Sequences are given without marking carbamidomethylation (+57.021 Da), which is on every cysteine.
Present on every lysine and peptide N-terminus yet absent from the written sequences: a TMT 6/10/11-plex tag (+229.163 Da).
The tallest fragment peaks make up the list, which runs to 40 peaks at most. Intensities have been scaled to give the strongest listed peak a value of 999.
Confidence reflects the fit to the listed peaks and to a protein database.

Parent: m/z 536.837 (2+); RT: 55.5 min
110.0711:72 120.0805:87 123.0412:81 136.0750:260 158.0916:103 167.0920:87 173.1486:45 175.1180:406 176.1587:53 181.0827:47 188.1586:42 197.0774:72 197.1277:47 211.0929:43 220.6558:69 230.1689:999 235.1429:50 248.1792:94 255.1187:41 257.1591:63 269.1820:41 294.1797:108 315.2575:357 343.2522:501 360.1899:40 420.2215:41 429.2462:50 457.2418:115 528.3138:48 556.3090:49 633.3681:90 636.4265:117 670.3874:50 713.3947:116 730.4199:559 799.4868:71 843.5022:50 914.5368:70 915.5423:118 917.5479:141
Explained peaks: 136.0750 = Y immonium, 158.0916 = y1-NH3, 175.1180 = y1, 197.1277 = internal-PV, 230.1689 = tag ion, 257.1591 = y2-NH3, 294.1797 = internal-PPV, 315.2575 = a1, 343.2522 = b1, 360.1899 = internal-PVY, 420.2215 = y3-NH3, 457.2418 = internal-PPVY, 556.3090 = internal-PPVYV, 633.3681 = y5, 636.4265 = b4, 713.3947 = y6-NH3, 730.4199 = y6, 799.4868 = b5
Interpretation: LPPVYVR (confidence 98%)
Modifications: only the fixed ones; Formula: C49[13C]4H86N11[15N]O11; Monoisotopic mass: 1071.6644 Da; Share of listed intensity explained: 74%; Bond coverage: 5 of 6; From protein: E1A-binding protein p400 (Ep400, Q8CHI8); Observed mass: 1071.659 Da; Residues whose order the peaks leave open: P3-V4

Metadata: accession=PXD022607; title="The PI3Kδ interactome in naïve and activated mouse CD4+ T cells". Species: Mus musculus. Sample conditions: material: CD4+ T cell blasts; extract: streptavidin affinity purification; mixed: p110δ-AviTag vs control pull-down, unstimulated vs TCR-stimulated. Proteins were subjected to digestion with trypsin. Mass spectrometer Q Exactive Plus, fragmentation HCD.